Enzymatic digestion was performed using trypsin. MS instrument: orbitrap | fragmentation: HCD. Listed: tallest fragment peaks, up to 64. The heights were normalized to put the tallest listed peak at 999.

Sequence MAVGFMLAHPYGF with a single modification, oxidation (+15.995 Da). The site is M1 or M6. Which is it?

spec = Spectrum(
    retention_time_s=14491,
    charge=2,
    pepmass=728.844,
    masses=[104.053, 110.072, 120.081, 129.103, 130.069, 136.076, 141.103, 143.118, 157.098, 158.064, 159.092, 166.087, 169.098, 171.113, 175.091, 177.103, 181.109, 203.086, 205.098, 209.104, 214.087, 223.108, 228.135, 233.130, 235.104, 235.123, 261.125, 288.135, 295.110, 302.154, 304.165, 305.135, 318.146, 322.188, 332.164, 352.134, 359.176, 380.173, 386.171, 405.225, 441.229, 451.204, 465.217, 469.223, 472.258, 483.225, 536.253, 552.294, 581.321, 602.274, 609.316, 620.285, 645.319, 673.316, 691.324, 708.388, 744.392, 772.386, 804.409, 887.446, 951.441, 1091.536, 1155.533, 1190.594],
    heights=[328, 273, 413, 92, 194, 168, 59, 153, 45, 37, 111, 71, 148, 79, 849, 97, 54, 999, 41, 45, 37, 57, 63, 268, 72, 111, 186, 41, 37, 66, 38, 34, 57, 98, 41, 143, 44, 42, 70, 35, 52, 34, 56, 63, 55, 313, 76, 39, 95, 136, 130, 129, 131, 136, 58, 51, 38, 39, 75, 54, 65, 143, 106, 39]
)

Looking at b2 at 203.086, b3 at 302.154 and y10 at 1155.533, the match is with M6, not with M1. The modified site is M6, giving MAVGFM(ox)LAHPYGF.

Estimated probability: 99%
Peaks accounted for:
b2 203.086
a2 175.091
imm(F) 120.081
imm(M) 104.053
y4 483.225
imm(H) 110.072
PY-CO internal 233.130
PY internal 261.125
imm(Y) 136.076
AV-CO internal 143.118
y10-CH4SO 1091.536
GFM(ox) internal 352.134
y5 620.285
y10 1155.533
LAH internal 322.188
VG-CO internal 129.103
AV internal 171.113
y7 804.409
y1 166.087
y3 386.171
b3 302.154
y8 951.441
M(ox)LAH internal 469.223
AVG internal 228.135
y6 691.324
y2 223.108
PYG internal 318.146
y4-H2O 465.217
AH-CO internal 181.109
y8-CH4SO 887.446
AH internal 209.104
VG internal 157.098
b4 359.176
y2-H2O 205.098
M(ox)LA internal 332.164
VGF internal 304.165
FM(ox) internal 295.110
VGFM(ox) internal 451.204